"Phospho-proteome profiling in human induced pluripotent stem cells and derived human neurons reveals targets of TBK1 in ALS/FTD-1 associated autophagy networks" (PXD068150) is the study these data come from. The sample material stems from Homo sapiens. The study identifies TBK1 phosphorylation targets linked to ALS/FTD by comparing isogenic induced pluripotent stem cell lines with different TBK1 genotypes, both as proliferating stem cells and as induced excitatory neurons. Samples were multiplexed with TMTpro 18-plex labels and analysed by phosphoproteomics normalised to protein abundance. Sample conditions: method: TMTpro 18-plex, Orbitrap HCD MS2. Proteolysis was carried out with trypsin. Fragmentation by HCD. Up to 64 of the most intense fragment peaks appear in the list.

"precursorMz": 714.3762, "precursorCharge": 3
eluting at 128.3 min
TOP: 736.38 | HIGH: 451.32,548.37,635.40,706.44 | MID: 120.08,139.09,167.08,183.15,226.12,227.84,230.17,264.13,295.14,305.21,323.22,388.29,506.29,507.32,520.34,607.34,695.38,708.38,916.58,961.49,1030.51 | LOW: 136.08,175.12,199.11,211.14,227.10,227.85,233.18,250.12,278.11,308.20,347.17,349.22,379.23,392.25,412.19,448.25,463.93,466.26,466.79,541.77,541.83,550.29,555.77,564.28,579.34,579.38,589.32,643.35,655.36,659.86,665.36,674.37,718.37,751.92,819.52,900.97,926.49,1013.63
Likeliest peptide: [TMTpro]-SNTEPQS[Phospho]PPIASPK[TMTpro] [99%]
Formula: C78[13C]14H152N19[15N]4O32P | Calculated monoisotopic mass: 2140.1062 Da | Explained intensity: 62% | Bonds covered: 12 of 13 | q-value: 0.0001 | Source protein: TATA element modulatory factor (TMF1, P82094) | Protein positions: 66-79 | Protein's organism: Homo sapiens | Precursor neutral mass: 2140.107 Da | Residues whose order the peaks leave open: P5-Q6
Matched peaks:
183.15 → int. PI-CO
199.11 → int. EP-CO
211.14 → int. PI
226.12 → int. PQ
227.10 → int. EP
305.21 → intact tag
308.20 → int. PPI
379.23 → int. PPIA
392.25 → b1
451.32 → y1
466.26 → int. PPIAS
506.29 → b2
507.32 → y7++
541.83 → y8-H3PO4++
548.37 → y2
579.34 → a3
589.32 → b3-H2O
607.34 → b3
635.40 → y3
706.44 → y4
708.38 → a4
718.37 → b4-H2O
736.38 → b4
819.52 → y5
916.58 → y6
961.49 → b6
1013.63 → y7
1030.51 → b7-H3PO4